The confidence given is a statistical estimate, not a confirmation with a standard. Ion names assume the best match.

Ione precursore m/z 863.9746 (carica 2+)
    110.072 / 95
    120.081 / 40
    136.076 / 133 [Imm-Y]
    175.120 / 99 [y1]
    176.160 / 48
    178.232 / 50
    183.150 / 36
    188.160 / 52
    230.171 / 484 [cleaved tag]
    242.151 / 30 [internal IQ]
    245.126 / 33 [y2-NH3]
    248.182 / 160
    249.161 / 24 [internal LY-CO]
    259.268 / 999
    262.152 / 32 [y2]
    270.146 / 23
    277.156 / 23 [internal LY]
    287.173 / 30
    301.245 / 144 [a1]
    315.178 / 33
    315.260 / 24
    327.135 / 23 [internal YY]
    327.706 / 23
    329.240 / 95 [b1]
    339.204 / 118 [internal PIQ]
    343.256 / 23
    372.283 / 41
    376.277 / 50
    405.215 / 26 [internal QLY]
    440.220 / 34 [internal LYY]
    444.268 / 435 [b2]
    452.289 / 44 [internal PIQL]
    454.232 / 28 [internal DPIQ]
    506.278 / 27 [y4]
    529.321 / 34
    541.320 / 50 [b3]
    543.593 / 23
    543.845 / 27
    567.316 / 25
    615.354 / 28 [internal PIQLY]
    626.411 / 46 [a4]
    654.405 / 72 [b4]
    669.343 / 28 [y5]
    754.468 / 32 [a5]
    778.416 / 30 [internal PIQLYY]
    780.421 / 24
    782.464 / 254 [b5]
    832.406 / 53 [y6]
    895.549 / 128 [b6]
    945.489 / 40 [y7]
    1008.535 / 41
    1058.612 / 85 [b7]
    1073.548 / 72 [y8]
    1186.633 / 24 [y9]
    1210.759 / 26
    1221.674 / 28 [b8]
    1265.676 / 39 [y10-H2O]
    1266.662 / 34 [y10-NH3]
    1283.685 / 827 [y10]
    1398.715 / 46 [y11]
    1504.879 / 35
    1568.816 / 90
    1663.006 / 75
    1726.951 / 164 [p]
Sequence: [TMT6plex]-VDPIQLYYLMSR [0.99]
PTMs: a TMT 6/10/11-plex tag on the N-terminus
Formula: C77[13C]4H128N17[15N]O21S
Theoretical neutral mass: 1725.9327 Da
Intensity explained: 65%
Bonds covered: 10 of 11
Organism: Bacillus subtilis
Measured neutral mass: 1725.935 Da

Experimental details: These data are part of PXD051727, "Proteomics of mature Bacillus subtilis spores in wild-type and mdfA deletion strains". Sampled organism(s): Bacillus subtilis PY79. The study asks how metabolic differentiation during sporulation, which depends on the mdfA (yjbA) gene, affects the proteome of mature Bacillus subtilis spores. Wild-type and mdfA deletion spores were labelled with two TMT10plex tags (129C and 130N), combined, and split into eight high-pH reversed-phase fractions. The proteins had been digested by trypsin. Measured on Orbitrap Fusion.